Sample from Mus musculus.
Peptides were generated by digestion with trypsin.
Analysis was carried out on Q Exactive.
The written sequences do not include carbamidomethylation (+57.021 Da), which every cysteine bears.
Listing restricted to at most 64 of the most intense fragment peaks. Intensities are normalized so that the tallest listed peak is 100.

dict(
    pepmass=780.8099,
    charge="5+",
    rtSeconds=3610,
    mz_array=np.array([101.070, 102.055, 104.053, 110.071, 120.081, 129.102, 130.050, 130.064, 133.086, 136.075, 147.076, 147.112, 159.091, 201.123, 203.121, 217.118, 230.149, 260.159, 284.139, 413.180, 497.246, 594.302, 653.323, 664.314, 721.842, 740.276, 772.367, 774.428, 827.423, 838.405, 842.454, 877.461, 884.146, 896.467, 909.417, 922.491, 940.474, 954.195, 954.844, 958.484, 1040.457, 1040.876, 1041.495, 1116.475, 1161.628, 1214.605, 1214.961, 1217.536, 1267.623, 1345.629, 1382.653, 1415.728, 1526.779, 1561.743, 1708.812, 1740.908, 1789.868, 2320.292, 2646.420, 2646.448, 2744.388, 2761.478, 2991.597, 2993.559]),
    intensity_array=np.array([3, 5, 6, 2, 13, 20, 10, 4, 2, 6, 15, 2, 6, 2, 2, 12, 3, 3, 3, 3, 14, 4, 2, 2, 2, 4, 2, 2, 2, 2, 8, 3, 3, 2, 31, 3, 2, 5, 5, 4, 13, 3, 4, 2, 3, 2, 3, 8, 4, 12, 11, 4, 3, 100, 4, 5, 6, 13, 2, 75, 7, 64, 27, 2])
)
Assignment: RNPEPWEMVDPTQPQKLITINQQWKPVEELQK [0.90]
Precursor error: +2.3 ppm
Intensity explained: 53%
Protein: Normal mucosa of esophagus-specific gene 1 protein (Nmes1, Q810Q5)
Measured neutral mass: 3899.013 Da
Order taken from the database: R1-E4, P11-Q13, P14-I18, T19-I20, N21-Q23, W24-K25, P26-Q31
Peak annotations: 101.070 (Imm-Q), 102.055 (Imm-E), 104.053 (Imm-M), 129.102 (y1-H2O), 147.112 (y1), 159.091 (Imm-W), 284.139 (internal PW), 413.180 (internal EPW), 497.246 (b4), 594.302 (b5), 842.454 (y7), 909.417 (b7), 954.195 (y24³⁺), 1040.457 (b8), 1040.876 (y26³⁺), 1526.779 (y12), 1740.908 (y14), 2320.292 (y19), 2646.448 (y22), 2744.388 (b23), 2761.478 (y23), 2991.597 (y25)